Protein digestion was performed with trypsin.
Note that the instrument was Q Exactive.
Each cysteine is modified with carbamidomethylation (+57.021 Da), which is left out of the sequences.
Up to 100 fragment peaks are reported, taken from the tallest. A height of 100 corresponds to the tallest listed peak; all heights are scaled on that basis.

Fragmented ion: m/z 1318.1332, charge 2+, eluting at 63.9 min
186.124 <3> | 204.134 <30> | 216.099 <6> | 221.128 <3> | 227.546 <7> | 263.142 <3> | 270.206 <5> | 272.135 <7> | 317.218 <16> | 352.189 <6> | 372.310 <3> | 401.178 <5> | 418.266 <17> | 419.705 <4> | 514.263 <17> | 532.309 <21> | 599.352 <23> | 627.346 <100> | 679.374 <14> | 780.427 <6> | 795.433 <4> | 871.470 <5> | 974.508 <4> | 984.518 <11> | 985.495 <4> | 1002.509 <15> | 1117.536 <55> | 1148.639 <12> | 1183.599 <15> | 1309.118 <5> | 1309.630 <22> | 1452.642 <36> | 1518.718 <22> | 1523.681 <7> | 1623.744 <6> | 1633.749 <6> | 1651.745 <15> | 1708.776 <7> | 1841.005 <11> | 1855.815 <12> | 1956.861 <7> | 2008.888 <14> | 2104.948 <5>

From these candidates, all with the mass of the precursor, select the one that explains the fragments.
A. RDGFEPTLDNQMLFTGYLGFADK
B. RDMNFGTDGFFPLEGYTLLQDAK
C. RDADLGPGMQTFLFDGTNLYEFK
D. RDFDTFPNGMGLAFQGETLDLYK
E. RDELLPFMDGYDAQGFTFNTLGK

RDELLPFMDGYDAQGFTFNTLGK, option E.

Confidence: near certain, 99%
Explained peaks: {"y(2)-H2O": 186.124, "y(2)": 204.134, "int(NT)": 216.099, "b(2)": 272.135, "y(3)": 317.218, "b(3)": 401.178, "y(4)": 418.266, "b(4)": 514.263, "y(5)": 532.309, "a(5)": 599.352, "b(5)": 627.346, "y(6)": 679.374, "y(7)": 780.427, "b(7)": 871.470, "a(8)": 974.508, "y(9)": 984.518, "b(8)": 1002.509, "b(9)": 1117.536, "y(11)": 1183.599, "prec-H2O 2+": 1309.118, "prec-NH3 2+": 1309.630, "b(12)": 1452.642, "y(14)": 1518.718, "b(13)": 1523.681, "a(14)": 1623.744, "y(15)": 1633.749, "b(14)": 1651.745, "b(15)": 1708.776, "b(16)": 1855.815, "b(17)": 1956.861, "y(18)": 2008.888, "y(19)-NH3": 2104.948}